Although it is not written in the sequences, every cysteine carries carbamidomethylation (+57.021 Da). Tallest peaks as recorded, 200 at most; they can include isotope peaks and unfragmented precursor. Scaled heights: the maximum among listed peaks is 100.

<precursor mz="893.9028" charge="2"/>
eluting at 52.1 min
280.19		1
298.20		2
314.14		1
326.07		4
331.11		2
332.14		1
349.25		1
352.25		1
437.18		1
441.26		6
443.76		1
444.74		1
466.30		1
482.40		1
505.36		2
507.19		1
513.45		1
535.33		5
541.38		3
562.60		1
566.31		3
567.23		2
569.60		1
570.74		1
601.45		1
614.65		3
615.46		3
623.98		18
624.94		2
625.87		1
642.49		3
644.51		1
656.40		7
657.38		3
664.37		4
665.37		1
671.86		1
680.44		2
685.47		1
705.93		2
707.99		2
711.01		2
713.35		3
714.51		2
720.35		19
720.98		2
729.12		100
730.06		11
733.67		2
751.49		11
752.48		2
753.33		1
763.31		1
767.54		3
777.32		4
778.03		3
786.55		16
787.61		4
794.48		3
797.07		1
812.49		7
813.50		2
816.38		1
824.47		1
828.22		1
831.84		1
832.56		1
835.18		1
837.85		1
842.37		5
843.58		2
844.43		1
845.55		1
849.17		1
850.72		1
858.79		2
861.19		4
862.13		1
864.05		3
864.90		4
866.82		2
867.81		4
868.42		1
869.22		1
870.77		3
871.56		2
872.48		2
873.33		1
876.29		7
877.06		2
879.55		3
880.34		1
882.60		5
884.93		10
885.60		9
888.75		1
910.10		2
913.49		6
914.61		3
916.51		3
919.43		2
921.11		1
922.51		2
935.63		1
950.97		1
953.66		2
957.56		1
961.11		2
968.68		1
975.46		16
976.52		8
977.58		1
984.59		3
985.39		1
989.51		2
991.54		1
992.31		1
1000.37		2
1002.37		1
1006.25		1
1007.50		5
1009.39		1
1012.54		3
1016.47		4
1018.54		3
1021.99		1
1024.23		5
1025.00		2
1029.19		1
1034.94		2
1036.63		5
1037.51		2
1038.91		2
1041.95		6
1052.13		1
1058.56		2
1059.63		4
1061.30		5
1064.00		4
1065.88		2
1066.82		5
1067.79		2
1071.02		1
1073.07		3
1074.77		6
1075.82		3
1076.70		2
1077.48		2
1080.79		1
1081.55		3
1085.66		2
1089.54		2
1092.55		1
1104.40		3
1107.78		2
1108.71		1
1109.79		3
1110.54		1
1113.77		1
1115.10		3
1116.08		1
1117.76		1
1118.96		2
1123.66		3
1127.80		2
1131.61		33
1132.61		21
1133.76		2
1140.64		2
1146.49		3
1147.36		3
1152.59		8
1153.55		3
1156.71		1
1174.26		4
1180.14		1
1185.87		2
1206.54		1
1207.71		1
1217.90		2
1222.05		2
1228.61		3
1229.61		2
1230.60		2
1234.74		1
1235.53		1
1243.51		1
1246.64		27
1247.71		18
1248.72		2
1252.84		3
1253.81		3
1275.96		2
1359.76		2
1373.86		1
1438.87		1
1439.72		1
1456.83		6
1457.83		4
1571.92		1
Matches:
  SQDPIN(deam)GVSHSEWSSR (99%)
Elemental formula: C74H111N23O29
Calculated mass: 1785.7918 Da
Intensity explained: 46%
Source protein: Haloacid dehalogenase-like hydrolase (NWMN_2054, A0A0H3K9Q4)
Protein's organism: Staphylococcus aureus
Stretches of unproven order: S1-Q2, S9-H10, W13-R16
Fragment matches:
| m/z | ion |
|---|---|
| 535.33 | y4+ |
| 541.38 | b5+ |
| 623.98 | y11++ |
| 656.40 | b6+ |
| 657.38 | b6+ 13C |
| 664.37 | y5+ |
| 665.37 | y5+ 13C |
| 713.35 | b7+ |
| 729.12 | y13++ |
| 751.49 | y6+ |
| 752.48 | y6+ 13C |
| 786.55 | y14++ |
| 794.48 | b8-H2O+ |
| 812.49 | b8+ |
| 813.50 | b8+ 13C |
| 884.93 | p-H2O++ |
| 975.46 | y8+ |
| 976.52 | y8+ 13C |
| 1018.54 | b10-H2O+ |
| 1036.63 | b10+ |
| 1037.51 | b10+ 13C |
| 1123.66 | b11+ |
| 1131.61 | y10+ |
| 1132.61 | y10+ 13C |
| 1228.61 | y11-H2O+ |
| 1246.64 | y11+ |
| 1247.71 | y11+ 13C |
| 1359.76 | y12+ |
| 1456.83 | y13+ |
| 1457.83 | y13+ 13C |

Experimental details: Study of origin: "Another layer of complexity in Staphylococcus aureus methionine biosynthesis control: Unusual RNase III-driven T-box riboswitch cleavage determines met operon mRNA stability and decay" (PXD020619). Taxonomy: Staphylococcus aureus subsp. aureus str. Newman. Sample conditions: strain: Newman; material: cells; medium: chemically defined medium without methionine; treatment: methionine addition after methionine deprivation; dose: 10 mM methionine; time: 240 min after methionine addition; method: Orbitrap Elite, label-free. Digested with trypsin. How were the ions fragmented? By CID. Fragment masses are of low resolution, good to about 0.5 m/z.